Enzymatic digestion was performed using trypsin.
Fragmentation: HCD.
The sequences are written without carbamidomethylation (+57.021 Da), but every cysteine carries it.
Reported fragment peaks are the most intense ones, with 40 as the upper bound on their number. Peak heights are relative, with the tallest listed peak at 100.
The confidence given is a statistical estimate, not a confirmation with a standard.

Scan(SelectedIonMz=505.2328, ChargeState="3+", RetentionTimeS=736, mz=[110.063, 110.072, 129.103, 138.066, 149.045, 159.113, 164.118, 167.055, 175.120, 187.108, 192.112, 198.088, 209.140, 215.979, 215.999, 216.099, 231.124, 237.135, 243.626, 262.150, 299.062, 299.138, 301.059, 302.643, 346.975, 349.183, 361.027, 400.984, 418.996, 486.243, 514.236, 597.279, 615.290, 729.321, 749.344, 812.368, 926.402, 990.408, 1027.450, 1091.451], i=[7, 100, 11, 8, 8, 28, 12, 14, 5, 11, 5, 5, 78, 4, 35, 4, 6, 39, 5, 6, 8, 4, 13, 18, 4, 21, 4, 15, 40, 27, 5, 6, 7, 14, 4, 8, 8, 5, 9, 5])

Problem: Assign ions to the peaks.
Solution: 110.07 is immonium H | 159.11 is internal VS-CO | 175.12 is y1 | 187.11 is internal VS | 198.09 is internal TN-H2O | 209.14 is a2 | 216.10 is internal TN | 237.14 is b2 | 243.63 is y4++ | 262.15 is y2 | 299.14 is y5-H2O++ | 349.18 is y3 | 486.24 is y4 | 597.28 is y5-H2O | 615.29 is y5 | 729.32 is y6 | 812.37 is y7-CH4SO | 990.41 is y8 | 1027.45 is y9-CH4SO | 1091.45 is y9

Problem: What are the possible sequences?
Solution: HVSVTNM(+15.99)NEHSSR
ID confidence: 99%

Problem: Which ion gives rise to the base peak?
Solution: That peak, m/z 110.072, is immonium H: the immonium ion of histidine.